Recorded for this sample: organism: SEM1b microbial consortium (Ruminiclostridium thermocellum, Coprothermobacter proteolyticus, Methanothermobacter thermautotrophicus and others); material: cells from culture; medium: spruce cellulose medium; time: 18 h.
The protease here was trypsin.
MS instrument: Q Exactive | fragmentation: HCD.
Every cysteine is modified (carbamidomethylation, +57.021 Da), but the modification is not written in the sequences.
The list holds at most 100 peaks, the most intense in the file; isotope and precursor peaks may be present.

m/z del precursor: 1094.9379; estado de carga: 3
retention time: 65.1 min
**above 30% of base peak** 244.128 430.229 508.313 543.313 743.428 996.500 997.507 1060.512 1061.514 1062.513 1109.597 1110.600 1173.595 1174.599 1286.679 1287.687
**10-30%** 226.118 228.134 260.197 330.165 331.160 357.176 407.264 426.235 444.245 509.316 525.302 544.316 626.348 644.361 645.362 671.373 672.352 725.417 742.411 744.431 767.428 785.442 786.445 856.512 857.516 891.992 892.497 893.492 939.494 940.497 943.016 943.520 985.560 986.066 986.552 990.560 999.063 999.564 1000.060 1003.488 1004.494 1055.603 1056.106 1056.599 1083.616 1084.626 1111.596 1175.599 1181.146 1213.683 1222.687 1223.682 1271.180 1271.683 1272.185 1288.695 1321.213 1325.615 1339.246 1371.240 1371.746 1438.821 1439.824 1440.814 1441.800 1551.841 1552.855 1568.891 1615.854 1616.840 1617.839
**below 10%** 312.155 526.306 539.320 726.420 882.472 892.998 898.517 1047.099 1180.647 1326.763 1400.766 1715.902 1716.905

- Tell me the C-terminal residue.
  Lysine (K).

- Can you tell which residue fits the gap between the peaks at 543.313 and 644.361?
  With a residue mass of 101.048, threonine (T) matches the gap of 101.048.

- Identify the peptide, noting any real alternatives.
  VSDKITVIENLLDKVDTLIIGGGM[Oxidation]AYTFLK (confidence 99%)

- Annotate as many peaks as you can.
  int(NL) at 228.134 | int(DK) at 244.128 | y_2 at 260.197 | int(DTL-H2O) at 312.155 | int(DTL) at 330.165 | int(SDK) at 331.160 | int(IEN) at 357.176 | y_3 at 407.264 | b_4 at 430.229 | int(SDKI) at 444.245 | y_4 at 508.313 | y_4 13C at 509.316 | b_5-H2O at 525.302 | b_5-H2O 13C at 526.306 | b_5 at 543.313 | b_5 13C at 544.316 | b_6-H2O at 626.348 | b_6 at 644.361 | b_6 13C at 645.362 | y_5 at 671.373 | b_7-H2O at 725.417 | b_7-H2O 13C at 726.420 | y_6 at 742.411 | b_7 at 743.428 | b_7 13C at 744.431 | b_8 at 856.512 | b_8 13C at 857.516 | y_8-CH4SO at 882.472 | b_16++ at 891.992 | b_16++ 13C at 892.497 | b_16++ 13C2 at 892.998 | b_16++ 13C3 at 893.492 | y_9-CH4SO at 939.494 | y_9-CH4SO 13C at 940.497 | b_9 at 985.560 | b_18++ at 999.063 | b_18++ 13C at 999.564 | b_18++ 13C2 at 1000.060 | y_9 at 1003.488 | y_9 13C at 1004.494 | b_19++ at 1055.603 | b_19++ 13C at 1056.106 | b_19++ 13C2 at 1056.599 | y_10 at 1060.512 | y_10 13C at 1061.514 | y_10 13C2 at 1062.513 | y_11-CH4SO at 1109.597 | y_11-CH4SO 13C at 1110.600 | y_11-CH4SO 13C2 at 1111.596 | y_11 at 1173.595 | y_11 13C at 1174.599 | y_11 13C2 at 1175.599 | y_12-CH4SO at 1222.687 | y_12-CH4SO 13C at 1223.682 | y_12 at 1286.679 | y_12 13C at 1287.687 | y_12 13C2 at 1288.695 | y_15-CH4SO at 1551.841 | y_15-CH4SO 13C at 1552.855 | b_14 at 1568.891

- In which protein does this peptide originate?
  Phosphoglycerate kinase (pgk, L7VTZ3, Thermoclostridium stercorarium), residues 202 to 231.

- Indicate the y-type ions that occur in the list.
  y2, y3, y4, y5, y6, y9, y10, y11 and y12.

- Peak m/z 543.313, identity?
  You are looking at b_5 at m/z 543.313, which corresponds to the first 5 residues (VSDKI), charge 1+.

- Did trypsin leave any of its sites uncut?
  2, C-terminal to K4 and K14.